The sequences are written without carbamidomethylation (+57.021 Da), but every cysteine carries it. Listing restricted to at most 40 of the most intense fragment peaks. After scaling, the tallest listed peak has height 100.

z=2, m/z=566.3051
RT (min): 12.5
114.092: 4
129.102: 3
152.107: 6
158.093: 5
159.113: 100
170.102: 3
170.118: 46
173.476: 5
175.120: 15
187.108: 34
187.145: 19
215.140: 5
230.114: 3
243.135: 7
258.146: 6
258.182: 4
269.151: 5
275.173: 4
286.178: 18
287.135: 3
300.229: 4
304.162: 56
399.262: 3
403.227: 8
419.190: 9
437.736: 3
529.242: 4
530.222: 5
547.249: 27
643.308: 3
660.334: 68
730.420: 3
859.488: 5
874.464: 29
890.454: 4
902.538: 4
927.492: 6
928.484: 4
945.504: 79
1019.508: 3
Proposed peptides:
  SVAK(+86.04)LQDER (confidence 0.90)
Mods: hydroxyisobutyrylation on K4
Error: +2.2 ppm
Backbone bonds with an ion: 7 of 8
Marked peaks:
a2 159.113
y7 945.504
y5 660.334
y2 304.162
b2 187.108
y6 874.464
y4 547.249
internal AK(+86.04) 286.178
y1 175.120
y3 419.190
y7-18 927.492
b3 258.146
y4-17 530.222
y1-17 158.093
internal AK(+86.04)-28 258.182
y7-17 928.484
y4-18 529.242
y6^2 437.736
y2-17 287.135
internal AK(+86.04)L 399.262
y5-17 643.308

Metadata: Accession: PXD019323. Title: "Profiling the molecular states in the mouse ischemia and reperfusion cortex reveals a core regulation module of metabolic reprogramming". In terms of species, the sample is from Mus musculus. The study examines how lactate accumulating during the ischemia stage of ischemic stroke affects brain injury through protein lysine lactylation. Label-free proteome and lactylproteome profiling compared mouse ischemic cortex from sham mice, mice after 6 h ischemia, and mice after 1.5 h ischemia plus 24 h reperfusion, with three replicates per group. enzyme=trypsin. The instrument in this experiment was Q Exactive Plus; ions were fragmented by HCD.